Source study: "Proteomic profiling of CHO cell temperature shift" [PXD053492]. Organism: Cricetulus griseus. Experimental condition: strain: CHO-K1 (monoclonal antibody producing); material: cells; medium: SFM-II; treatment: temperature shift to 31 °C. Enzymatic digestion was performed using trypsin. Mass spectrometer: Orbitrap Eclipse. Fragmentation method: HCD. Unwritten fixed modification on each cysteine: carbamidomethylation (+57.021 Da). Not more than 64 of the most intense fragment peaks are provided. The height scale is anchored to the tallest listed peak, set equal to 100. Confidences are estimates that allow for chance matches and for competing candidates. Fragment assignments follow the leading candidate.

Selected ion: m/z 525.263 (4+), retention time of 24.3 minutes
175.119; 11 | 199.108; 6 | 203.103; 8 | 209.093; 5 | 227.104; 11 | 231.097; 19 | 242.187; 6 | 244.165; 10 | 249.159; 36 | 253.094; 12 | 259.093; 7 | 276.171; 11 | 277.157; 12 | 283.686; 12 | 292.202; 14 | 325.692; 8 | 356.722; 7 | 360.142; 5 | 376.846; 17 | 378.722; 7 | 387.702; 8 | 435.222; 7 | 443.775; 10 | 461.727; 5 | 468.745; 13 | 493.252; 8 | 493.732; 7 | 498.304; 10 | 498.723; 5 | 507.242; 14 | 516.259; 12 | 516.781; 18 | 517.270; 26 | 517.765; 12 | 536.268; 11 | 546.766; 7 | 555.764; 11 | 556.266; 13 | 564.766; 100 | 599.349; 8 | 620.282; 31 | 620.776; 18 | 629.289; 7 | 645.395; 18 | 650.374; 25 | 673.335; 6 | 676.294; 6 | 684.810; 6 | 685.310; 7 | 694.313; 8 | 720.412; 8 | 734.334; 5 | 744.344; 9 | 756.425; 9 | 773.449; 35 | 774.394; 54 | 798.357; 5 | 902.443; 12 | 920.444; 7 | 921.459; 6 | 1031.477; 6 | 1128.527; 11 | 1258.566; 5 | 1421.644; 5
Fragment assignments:
| m/z | ion |
|---|---|
| 564.766 | y10++ |
| 620.282 | y11-H2O++ |
| 620.776 | y11-NH3++ |
| 376.846 | y10+++ |
| 507.242 | y9-H2O++ |
| 556.266 | y10-H2O++ isotope |
| 902.443 | y8 |
| 555.764 | y10-H2O++ |
| 1128.527 | y10 |
| 536.268 | y5 |
| 498.304 | b4 |
| 744.344 | y13++ |
| 694.313 | int(PEQTHT) |
| 629.289 | y11++ |
| 435.222 | y4 |
| 356.722 | b6++ |
| 685.310 | y12-NH3++ |
| 673.335 | y6 |
| 1031.477 | y9 |
| 684.810 | y12-H2O++ |
| 242.187 | b2 |
| 360.142 | int(TEE) |
Ranking:
#1 LKQQITEEPEQTHTSSNK [secure]
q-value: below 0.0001; Observed mass: 2097.023 Da; Order taken from the database: L1-K2, Q11-T12, S15-K18